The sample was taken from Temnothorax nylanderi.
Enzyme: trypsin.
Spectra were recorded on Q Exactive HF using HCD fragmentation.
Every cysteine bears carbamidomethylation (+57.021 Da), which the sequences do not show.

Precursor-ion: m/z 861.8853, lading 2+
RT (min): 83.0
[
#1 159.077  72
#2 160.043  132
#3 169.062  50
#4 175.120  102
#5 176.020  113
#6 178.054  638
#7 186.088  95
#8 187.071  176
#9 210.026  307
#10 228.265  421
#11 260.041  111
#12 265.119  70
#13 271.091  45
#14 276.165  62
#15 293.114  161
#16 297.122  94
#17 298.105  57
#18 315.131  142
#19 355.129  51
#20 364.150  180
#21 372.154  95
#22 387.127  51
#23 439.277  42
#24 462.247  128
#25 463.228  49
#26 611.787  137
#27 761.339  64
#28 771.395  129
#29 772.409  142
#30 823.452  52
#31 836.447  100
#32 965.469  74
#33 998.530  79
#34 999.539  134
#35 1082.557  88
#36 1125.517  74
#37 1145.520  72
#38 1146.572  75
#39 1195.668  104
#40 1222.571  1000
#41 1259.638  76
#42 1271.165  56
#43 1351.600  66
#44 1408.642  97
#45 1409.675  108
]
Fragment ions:
175.120 y(1) +R
276.165 y(2) +T
462.247 y(3) +W
836.447 y(6) +FNI
965.469 y(7) +E
1125.517 y(8) +C
1222.571 y(9) +P
611.787 y(9)²⁺
1351.600 y(10) +E
1408.642 y(11) +G
187.071 b(2) +GE
315.131 b(3) +Q
372.154 b(4) +G
169.062 b(2)-H2O
297.122 b(3)-H2O
298.105 b(3)-NH3
355.129 b(4)-NH3
159.077 a(2)
186.088 int. QG
Putative IDs:
1. GEQGEPCEFNIWTR (confidence 0.99)
PTMs: only the fixed ones
Elemental formula: C74H107N21O25S
Monoisotopic mass: 1721.7468 Da
Precursor error: +5.4 ppm
Cleavages seen: 10 of 13
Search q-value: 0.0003
Precursor neutral mass: 1721.756 Da